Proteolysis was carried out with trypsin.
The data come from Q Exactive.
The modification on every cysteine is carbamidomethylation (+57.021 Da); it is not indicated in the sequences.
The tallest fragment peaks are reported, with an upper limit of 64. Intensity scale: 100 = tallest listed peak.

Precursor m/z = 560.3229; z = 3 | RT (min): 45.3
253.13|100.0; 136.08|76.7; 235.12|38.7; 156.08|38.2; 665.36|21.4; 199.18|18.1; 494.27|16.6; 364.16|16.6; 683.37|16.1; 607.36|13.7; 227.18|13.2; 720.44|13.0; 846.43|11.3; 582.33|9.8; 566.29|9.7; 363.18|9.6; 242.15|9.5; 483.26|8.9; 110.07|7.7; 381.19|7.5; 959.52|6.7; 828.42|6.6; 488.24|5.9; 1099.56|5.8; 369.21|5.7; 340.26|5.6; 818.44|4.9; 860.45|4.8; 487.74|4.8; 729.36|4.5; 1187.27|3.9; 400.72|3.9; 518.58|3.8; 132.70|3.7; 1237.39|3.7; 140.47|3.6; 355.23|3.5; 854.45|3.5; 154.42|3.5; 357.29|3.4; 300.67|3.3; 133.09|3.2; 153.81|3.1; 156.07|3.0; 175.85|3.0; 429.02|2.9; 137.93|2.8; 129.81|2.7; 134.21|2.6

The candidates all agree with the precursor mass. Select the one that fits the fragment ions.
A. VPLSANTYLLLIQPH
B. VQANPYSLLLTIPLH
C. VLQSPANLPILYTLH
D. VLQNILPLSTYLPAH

Answer: A
How many b and y ions does each candidate match? 10 for A, 1 for B, 1 for C and 1 for D.

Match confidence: high, 99%
Peak annotations: 156.08 [y1], 253.13 [y2], 381.19 [y3], 494.27 [y4], 607.36 [y5], 720.44 [y6], 582.33 [b6], 683.37 [b7], 846.43 [b8], 959.52 [b9], 235.12 [y2-H2O], 363.18 [y3-H2O], 364.16 [y3-NH3], 665.36 [b7-H2O], 828.42 [b8-H2O], 818.44 [a8], 199.18 [int LL-CO], 227.18 [int LL], 242.15 [int IQ], 340.26 [int LLL], 355.23 [int LIQ], 369.21 [int PLSA], 483.26 [int PLSAN], 110.07 [immonium H], 136.08 [immonium Y]